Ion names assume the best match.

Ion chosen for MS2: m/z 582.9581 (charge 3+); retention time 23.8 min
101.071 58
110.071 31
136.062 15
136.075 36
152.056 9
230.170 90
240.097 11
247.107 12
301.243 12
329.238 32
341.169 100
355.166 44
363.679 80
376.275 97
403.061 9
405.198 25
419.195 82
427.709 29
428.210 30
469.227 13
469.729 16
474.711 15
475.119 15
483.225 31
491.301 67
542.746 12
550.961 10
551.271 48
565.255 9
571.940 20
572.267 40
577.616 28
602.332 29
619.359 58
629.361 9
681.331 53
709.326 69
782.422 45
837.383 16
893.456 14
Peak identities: y1 = 376.275 | cleaved tag = 230.170 | b4(2+) = 419.195 | b3 = 709.326 | y2 = 491.301 | y3 = 619.359 | Q immonium = 101.071 | a3 = 681.331 | y4 = 782.422 | b3(2+) = 355.166 | b2 = 572.267 | Y immonium = 136.075 | b1 = 329.238 | H immonium = 110.071 | b5(2+) = 483.225 | y3-NH3 = 602.332 | b4 = 837.383 | b5-NH3(2+) = 474.711 | y5-NH3 = 893.456 | a1 = 301.243
Peptide: [TMT6plex]-VY[Phospho]HQQYQDK[TMT6plex]
Estimated probability: 0.99
Formula: C70[13C]8H118N17[15N]2O24P
Calculated mass: 1745.8544 Da
Share of listed intensity explained: 65%
Bond coverage: 8 of 8
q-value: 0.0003
Protein: Phosphatidylinositol 3-kinase regulatory subunit beta (PIK3R2, O00459)
Residues the ladder does not order: none

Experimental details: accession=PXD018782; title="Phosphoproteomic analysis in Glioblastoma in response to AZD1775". Sampled organism(s): Homo sapiens. Recorded for this sample: strain: patient-derived xenograft line GBM12; material: glioblastoma xenograft tumour tissue; health: glioblastoma; method: TMT10plex labelling. The digest was prepared with trypsin. Fragmentation type: HCD.